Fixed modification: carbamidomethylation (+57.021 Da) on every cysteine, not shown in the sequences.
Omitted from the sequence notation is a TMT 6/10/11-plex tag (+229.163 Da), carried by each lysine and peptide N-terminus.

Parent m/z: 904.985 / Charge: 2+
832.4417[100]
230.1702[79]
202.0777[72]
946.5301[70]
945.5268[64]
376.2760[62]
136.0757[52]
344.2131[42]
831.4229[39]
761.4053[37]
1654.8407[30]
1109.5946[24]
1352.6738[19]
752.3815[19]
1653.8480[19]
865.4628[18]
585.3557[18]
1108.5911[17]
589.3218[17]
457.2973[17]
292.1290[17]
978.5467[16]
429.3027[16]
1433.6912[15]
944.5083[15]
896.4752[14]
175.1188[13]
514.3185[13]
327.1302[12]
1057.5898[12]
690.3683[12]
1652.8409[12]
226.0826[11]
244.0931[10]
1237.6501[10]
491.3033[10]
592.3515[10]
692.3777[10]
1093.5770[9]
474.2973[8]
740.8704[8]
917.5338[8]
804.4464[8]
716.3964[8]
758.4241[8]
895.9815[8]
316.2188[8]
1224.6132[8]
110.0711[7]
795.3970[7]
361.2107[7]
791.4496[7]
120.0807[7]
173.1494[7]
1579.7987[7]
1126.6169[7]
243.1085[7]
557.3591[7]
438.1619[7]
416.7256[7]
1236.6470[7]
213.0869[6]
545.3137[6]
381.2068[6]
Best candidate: NIGAMDILCTDK
How sure: 99%
Molecular formula: C71[13C]8H135N17[15N]2O24S2
Calculated monoisotopic mass: 1807.9578 Da
Source protein: Magnesium-transporting ATPase, P-type 1 (mgtA, A0AAD0Z0D1)
Protein positions: 343-354
Termini: one end was not made by the enzyme
Residues whose order the peaks leave open: none
What each peak is: 376.2760 y1; 491.3033 y2; 592.3515 y3; 752.3815 y4; 865.4628 y5; 978.5467 y6; 1093.5770 y7; 1224.6132 y8; 1352.6738 y10; 344.2131 b1; 457.2973 b2; 514.3185 b3; 585.3557 b4; 716.3964 b5; 831.4229 b6; 944.5083 b7; 1057.5898 b8; 1433.6912 b11; 316.2188 a1; 429.3027 a2; 557.3591 a4; 895.9815 precursor-H2O²⁺; 896.4752 precursor-NH3²⁺; 230.1702 tag ion

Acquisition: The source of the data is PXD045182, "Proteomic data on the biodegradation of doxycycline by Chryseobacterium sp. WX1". Source species: Chryseobacterium sp. P567. Recorded for this sample: strain: WX1; material: cells; time: 24 h; medium: doxycycline degradation medium. Proteolysis was carried out with trypsin. Fragmentation was carried out by HCD, with Orbitrap Exploris 480 as the instrument.